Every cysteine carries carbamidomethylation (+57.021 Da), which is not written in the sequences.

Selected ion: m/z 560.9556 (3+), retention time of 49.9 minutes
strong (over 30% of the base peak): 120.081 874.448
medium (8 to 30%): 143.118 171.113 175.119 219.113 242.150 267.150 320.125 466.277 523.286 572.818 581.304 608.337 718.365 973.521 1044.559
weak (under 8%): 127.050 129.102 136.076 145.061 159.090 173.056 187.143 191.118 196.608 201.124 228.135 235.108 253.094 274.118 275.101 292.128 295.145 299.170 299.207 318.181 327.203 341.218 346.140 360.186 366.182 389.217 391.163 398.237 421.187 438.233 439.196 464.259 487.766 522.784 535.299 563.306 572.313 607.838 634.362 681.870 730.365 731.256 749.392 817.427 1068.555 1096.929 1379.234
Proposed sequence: GDFFAVAVGVHN(deam)YKR
Estimated probability: 99%
PTMs: deamidation on N12
Molecular formula: C78H113N21O21
Error: +1.8 ppm
Intensity explained: 80%
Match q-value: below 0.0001
Organism: Sordaria macrospora
Observed mass: 1679.845 Da
Stretches of unproven order: G1-D2, Y13-K14
Identified fragments:
y1 +R	175.119
y3 +YK	466.277
y4 +N(deam)	581.304
y5 +H	718.365
y6 +V	817.427
y7 +G	874.448
y8 +V	973.521
y9 +A	1044.559
y9++	522.784
y10++ +V	572.313
y11++ +A	607.838
b2 +GD	173.056
b3 +F	320.125
a2	145.061
a3	292.128
AV-CO internal	143.118
AV internal	171.113
FA-CO internal	191.118
FA internal	219.113
AVG internal	228.135
AVA internal	242.150
HN(deam) internal	253.094
FF-CO internal	267.150
FF internal	295.145
FAV internal	318.181
VAVG internal	327.203
AVAV internal	341.218
FFA internal	366.182
FAVA internal	389.217
imm. F	120.081
imm. Y	136.076

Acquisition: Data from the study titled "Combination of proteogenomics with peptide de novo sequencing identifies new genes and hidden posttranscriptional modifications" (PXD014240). The sample was taken from Sordaria macrospora. Sample conditions: strain: R19027 (wild type); genotype: wild type; genome: PRJNA391581; material: mycelium; time: 7 days; medium: BMM liquid medium; method: trypsin digestion, pH 8. Protein digestion was performed with trypsin.